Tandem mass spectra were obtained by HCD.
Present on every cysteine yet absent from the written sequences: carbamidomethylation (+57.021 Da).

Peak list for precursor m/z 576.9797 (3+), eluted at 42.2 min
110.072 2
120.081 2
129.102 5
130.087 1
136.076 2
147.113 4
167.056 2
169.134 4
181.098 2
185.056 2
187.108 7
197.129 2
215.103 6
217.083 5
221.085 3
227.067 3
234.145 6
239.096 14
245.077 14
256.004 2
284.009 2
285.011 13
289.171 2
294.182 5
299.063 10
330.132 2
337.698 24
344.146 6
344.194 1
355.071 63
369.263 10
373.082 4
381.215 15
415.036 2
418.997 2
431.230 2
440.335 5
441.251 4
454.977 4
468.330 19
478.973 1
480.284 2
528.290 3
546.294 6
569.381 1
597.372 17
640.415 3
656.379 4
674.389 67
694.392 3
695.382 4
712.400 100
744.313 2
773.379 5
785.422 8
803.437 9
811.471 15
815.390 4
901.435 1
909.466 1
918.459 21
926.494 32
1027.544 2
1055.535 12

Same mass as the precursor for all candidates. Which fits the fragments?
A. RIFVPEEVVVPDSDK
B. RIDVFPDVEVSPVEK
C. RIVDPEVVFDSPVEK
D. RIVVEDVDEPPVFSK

RIVVEDVDEPPVFSK, choice D. b and y ions matched to peaks: 1 for A, 1 for B, 3 for C and 16 for D.

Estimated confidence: confident
Annotated peaks: [(120.081, "immonium F"), (129.102, "y1-H2O"), (130.087, "y1-NH3"), (147.113, "y1"), (169.134, "internal-PV-CO"), (187.108, "internal-DV-CO"), (197.129, "internal-PV"), (215.103, "internal-DV"), (217.083, "internal-ED-CO"), (227.067, "internal-ED-H2O"), (234.145, "y2"), (245.077, "internal-ED"), (289.171, "y5²⁺"), (294.182, "internal-PPV"), (330.132, "internal-DVD"), (337.698, "y6²⁺"), (344.146, "internal-VED"), (369.263, "b3"), (381.215, "y3"), (431.230, "internal-PVFS"), (440.335, "a4"), (441.251, "internal-PPVF"), (468.330, "b4"), (480.284, "y4"), (569.381, "a5"), (597.372, "b5"), (656.379, "y6-H2O"), (674.389, "y6"), (694.392, "b6-H2O"), (712.400, "b6"), (785.422, "y7-H2O"), (803.437, "y7"), (811.471, "b7"), (901.435, "y8-NH3"), (909.466, "b8-NH3"), (918.459, "y8"), (926.494, "b8"), (1027.544, "a9"), (1055.535, "b9")]